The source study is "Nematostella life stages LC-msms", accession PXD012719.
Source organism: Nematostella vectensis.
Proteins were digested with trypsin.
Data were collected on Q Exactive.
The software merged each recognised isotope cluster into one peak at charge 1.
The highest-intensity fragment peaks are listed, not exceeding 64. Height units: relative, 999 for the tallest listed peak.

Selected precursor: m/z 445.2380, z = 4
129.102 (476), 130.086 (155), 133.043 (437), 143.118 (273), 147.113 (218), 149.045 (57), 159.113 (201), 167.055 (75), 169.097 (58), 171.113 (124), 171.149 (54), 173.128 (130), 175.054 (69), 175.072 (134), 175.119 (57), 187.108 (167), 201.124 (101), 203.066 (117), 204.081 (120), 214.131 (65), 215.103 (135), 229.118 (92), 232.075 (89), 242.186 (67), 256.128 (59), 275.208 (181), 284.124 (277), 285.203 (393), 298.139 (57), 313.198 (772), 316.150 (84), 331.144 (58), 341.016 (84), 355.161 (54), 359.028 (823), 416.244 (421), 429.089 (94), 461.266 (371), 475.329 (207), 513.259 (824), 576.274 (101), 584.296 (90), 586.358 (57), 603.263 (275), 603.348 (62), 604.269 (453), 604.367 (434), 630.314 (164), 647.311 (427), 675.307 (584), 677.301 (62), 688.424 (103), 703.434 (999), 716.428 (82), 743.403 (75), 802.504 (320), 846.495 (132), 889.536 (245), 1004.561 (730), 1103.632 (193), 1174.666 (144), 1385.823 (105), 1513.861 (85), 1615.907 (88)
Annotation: 703.434 y6; 313.198 b3; 1004.561 y9; 675.307 b6; 129.102 y1-H2O; 604.269 b5; 133.043 imm(C(cam)); 604.367 y5; 647.311 a6; 285.203 a3; 802.504 y7; 143.118 int(AV-CO); 889.536 y8; 147.113 y1; 159.113 y4+++; 1103.632 y10; 275.208 y2; 187.108 int(SV); 130.086 y1-NH3; 1174.666 y11; 215.103 int(VD); 175.072 int(DS-CO); 173.128 int(SL-CO); 171.113 int(AV); 204.081 int(C[Carbamidomethyl]A-CO); 203.066 int(DS); 576.274 a5; 201.124 int(SL); 229.118 int(VE); 232.075 int(C[Carbamidomethyl]A); 316.150 int(VES); 242.186 int(LK); 214.131 b2; 331.144 int(C[Carbamidomethyl]AV); 169.097 int(SV-H2O); 298.139 int(VES-H2O); 586.358 y5-H2O
Likeliest peptide: RGVMC[Carbamidomethyl]AVDSVVESLKK
Conf.: near certain, 99%
Calculated monoisotopic mass: 1776.9226 Da
Bonds covered: 12 of 15
Measured neutral mass: 1776.923 Da
Residues whose order the peaks leave open: R1-G2, M4-C5, S13-L14